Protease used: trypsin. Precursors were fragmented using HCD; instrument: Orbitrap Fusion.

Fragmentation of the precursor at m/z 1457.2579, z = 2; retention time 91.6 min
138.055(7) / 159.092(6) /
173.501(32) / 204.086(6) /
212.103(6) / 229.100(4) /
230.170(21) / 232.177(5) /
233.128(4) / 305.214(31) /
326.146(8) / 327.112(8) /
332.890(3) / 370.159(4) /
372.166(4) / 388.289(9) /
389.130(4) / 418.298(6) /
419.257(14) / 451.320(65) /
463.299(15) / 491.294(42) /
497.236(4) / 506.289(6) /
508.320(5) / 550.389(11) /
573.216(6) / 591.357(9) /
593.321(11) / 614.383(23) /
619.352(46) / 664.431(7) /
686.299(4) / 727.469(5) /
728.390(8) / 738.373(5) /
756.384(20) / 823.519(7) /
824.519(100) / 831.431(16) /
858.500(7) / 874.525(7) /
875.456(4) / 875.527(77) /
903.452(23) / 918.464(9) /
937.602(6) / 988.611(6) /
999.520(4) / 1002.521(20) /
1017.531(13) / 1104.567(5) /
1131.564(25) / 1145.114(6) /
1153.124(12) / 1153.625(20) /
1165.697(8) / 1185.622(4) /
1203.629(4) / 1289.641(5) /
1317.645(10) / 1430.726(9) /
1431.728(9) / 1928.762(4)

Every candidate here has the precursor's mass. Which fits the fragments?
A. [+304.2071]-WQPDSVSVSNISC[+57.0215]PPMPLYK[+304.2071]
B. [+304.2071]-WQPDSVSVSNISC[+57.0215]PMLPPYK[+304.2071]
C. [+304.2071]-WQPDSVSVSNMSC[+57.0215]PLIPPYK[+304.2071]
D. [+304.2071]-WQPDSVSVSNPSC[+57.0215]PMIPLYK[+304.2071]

Option D: [+304.2071]-WQPDSVSVSNPSC[+57.0215]PMIPLYK[+304.2071]. The counts of b and y ions that match are 11 for A, 9 for B, 9 for C and 13 for D.

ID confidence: 99%
Fragment matches: imm W 159.092 | internal NP 212.103 | internal PM 229.100 | cleaved tag 305.214 | internal C[+57.0215]PM 389.130 | y1 451.320 | a1 463.299 | b1 491.294 | internal PSC[+57.0215]PM 573.216 | a2 591.357 | y2 614.383 | b2 619.352 | internal PSC[+57.0215]PMI 686.299 | y3 727.469 | y4 824.519 | b4 831.431 | b5 918.464 | y5 937.602 | b6-H2O 999.520 | b6 1017.531 | b7 1104.567 | y7 1165.697 | b8-H2O 1185.622 | b8 1203.629